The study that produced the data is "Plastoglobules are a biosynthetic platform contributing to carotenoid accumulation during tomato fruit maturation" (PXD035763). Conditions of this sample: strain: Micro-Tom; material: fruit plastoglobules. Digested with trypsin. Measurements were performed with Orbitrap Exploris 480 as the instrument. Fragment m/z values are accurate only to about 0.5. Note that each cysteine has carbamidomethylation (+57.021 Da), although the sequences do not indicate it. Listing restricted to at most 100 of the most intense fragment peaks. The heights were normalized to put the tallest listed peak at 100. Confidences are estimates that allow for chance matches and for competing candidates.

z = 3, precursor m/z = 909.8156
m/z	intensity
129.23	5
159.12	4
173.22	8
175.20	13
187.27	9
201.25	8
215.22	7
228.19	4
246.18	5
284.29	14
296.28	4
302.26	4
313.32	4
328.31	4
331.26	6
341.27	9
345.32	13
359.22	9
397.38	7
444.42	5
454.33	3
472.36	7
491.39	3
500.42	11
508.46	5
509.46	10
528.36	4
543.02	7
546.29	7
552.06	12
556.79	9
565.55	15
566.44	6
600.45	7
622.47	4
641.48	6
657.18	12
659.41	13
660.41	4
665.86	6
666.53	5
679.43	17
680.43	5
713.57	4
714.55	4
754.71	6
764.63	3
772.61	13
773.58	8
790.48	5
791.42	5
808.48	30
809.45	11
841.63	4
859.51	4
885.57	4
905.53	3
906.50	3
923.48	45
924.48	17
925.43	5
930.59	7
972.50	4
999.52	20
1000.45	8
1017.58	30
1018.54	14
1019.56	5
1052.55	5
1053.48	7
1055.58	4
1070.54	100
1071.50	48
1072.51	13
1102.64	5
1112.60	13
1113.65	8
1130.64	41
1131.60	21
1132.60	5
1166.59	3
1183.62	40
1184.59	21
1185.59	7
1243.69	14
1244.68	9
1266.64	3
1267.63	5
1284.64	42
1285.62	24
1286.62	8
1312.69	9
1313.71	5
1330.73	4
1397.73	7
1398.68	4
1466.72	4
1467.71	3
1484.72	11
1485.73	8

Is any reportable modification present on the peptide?
None.

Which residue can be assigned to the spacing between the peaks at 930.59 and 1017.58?
The spacing comes out at 86.99. That corresponds to serine (S), residue mass 87.03.

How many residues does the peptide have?
It has 26 residues.

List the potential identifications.
TGSIIKGGTDSIISLTLFDENGYGIR
Confidence: very high, 99%

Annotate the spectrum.
m/z 1070.54: y9+
m/z 1071.50: y9+ 13C
m/z 923.48: y8+
m/z 1284.64: y11+
m/z 1130.64: b12+
m/z 1183.62: y10+
m/z 1017.58: b11+
m/z 808.48: y7+
m/z 1285.62: y11+ 13C
m/z 1131.60: b12+ 13C
m/z 1184.59: y10+ 13C
m/z 999.52: b11-H2O+
m/z 679.43: y6+
m/z 924.48: y8+ 13C
m/z 1243.69: b13+
m/z 1018.54: b11+ 13C
m/z 1112.60: b12-H2O+
m/z 345.32: y3+
m/z 175.20: y1+
m/z 657.18: b14-H2O++
m/z 1484.72: y13+
m/z 809.45: y7+ 13C
m/z 509.46: b11++
m/z 341.27: b4-H2O+
m/z 1244.68: b13+ 13C
m/z 1312.69: b14-H2O+
m/z 359.22: b4+
m/z 1485.73: y13+ 13C
m/z 173.22: y3++
m/z 1000.45: b11-H2O+ 13C
m/z 472.36: b5+
m/z 930.59: b10+
m/z 1053.48: y9-NH3+
m/z 1397.73: y12+
m/z 600.45: b6+
m/z 665.86: b14++
m/z 246.18: b3+
m/z 680.43: y6+ 13C
m/z 791.42: y7-NH3+
m/z 1052.55: y9-H2O+
m/z 1267.63: y11-NH3+
m/z 508.46: y4+
m/z 159.12: b2+
m/z 622.47: b13++
m/z 1330.73: b14+
m/z 1398.68: y12+ 13C
m/z 228.19: b3-H2O+
m/z 905.53: y8-H2O+
m/z 454.33: b5-H2O+
m/z 1266.64: y11-H2O+
m/z 1166.59: y10-NH3+

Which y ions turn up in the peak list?
y1, y3, y4, y6, y7, y8, y9, y10, y11, y12 and y13.

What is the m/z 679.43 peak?
The signal at m/z 679.43 is annotated y6+: the last 6 residues (NGYGIR), charge 1+.

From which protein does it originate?
PLAT domain-containing protein (LOC101262805, A0A3Q7G505), residues 43 to 68.